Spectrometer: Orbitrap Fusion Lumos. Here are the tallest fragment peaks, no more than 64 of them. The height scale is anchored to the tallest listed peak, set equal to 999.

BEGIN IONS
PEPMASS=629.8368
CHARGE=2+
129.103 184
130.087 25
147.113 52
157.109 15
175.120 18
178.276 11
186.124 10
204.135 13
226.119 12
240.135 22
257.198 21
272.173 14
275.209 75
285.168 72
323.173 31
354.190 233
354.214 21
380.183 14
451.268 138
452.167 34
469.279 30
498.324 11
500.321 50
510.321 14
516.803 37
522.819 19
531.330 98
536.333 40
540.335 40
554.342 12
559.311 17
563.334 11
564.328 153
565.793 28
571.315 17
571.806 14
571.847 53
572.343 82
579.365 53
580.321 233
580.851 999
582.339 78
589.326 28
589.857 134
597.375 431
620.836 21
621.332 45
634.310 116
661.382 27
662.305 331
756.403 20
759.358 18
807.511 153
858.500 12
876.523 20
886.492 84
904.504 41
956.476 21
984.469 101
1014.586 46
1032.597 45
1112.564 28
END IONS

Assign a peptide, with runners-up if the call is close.
RQS[+79.9663]PLPPQKK
Confidence: 0.99

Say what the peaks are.
129.103 y1-H2O
130.087 y1-NH3
147.113 y1
226.119 int. PQ
257.198 y2-H2O
275.209 y2
285.168 b2
323.173 int. PPQ
354.190 b3-H3PO4
354.214 int. PQK
380.183 b6²⁺
451.268 int. PPQK
452.167 b3
500.321 y4
564.328 b5-H3PO4
580.851 precursor-H3PO4²⁺
597.375 y5
620.836 precursor-H2O²⁺
621.332 precursor-NH3²⁺
634.310 a5
661.382 b6-H3PO4
662.305 b5
759.358 b6
807.511 y7
886.492 b8-H3PO4
956.476 a8
984.469 b8
1014.586 b9-H3PO4
1112.564 b9